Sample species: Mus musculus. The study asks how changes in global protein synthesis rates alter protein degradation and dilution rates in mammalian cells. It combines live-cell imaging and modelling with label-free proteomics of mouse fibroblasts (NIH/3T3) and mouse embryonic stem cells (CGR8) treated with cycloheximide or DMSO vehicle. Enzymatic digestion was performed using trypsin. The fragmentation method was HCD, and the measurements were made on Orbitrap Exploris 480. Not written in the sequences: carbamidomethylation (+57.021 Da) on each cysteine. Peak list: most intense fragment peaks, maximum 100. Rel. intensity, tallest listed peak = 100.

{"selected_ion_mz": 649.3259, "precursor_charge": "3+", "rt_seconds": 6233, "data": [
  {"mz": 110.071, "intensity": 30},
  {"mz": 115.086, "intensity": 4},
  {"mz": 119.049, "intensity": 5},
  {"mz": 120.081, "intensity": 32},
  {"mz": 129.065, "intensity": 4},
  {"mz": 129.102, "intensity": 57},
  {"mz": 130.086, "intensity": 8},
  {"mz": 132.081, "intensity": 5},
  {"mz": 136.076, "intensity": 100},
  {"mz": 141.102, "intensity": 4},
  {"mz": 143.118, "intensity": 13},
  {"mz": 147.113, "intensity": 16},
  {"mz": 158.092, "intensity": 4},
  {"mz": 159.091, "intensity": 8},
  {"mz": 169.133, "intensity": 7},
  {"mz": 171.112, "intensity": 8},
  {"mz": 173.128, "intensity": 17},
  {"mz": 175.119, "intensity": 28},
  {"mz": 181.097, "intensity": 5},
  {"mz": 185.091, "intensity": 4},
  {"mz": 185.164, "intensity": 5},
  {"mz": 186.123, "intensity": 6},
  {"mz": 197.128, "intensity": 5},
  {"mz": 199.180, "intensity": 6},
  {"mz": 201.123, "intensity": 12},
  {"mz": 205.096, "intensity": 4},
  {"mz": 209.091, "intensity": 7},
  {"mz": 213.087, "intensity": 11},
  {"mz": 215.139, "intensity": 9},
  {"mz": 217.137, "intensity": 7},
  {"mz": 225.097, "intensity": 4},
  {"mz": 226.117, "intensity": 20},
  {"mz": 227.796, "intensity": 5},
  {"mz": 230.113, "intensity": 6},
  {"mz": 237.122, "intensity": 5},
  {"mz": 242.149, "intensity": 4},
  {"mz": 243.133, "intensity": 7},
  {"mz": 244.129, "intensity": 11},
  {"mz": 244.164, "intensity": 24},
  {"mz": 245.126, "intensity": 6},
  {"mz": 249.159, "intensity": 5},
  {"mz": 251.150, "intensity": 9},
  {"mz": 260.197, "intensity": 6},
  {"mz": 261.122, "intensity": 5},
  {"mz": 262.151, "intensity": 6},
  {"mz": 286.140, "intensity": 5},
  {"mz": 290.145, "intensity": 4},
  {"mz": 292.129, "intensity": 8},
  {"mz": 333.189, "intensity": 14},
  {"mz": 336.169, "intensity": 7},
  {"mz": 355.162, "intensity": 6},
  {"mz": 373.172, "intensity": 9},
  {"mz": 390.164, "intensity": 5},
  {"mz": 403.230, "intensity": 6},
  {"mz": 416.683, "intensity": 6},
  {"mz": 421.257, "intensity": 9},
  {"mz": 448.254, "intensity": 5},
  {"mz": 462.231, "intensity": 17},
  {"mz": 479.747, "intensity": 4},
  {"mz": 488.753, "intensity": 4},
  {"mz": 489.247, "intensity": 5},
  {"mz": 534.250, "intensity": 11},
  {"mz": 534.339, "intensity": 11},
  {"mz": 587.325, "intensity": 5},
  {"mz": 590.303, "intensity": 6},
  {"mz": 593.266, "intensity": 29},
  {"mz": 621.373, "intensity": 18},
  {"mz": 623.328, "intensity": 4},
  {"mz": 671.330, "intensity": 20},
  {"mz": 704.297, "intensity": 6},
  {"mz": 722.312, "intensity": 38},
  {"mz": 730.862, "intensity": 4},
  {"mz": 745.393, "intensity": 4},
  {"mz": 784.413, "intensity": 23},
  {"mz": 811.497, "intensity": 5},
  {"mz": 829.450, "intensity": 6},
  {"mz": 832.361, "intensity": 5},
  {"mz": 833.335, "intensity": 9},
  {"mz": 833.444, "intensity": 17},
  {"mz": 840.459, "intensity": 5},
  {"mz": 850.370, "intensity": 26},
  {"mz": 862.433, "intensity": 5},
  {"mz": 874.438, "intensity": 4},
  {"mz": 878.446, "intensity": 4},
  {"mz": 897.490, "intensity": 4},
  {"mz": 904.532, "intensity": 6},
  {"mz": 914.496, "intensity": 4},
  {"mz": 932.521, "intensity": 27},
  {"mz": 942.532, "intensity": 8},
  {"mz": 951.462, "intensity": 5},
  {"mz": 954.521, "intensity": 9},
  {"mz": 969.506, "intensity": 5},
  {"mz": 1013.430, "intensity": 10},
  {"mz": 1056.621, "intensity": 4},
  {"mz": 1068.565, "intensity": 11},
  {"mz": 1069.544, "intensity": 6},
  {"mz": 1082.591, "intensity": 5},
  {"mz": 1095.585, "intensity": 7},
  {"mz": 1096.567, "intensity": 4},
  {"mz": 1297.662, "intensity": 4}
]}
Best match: GILHLSPDVYQEMEASR picked at isotope +1
Probability: 0.90
Modified residues: none
Chemical formula: C84H133N23O28S
Theoretical neutral mass: 1943.9411 Da
Explained intensity: 48%
Marked peaks: immonium H (110.071) | immonium Y (136.076) | a2 (143.118) | y1-NH3 (158.092) | b2 (171.112) | int. LS-CO (173.128) | y1 (175.119) | int. SP (185.091) | int. LS (201.123) | int. PD (213.087) | y2-NH3 (245.126) | int. LH (251.150) | y2 (262.151) | int. YQ (292.129) | y3 (333.189) | y7-H2O++ (416.683) | b4 (421.257) | y4 (462.231) | b5 (534.339) | y5 (593.266) | b6 (621.373) | y6-H2O (704.297) | y6 (722.312) | y7-H2O (832.361) | y7-NH3 (833.335) | b8 (833.444) | y7 (850.370) | b9 (932.521) | y8 (1013.430) | b10 (1095.585)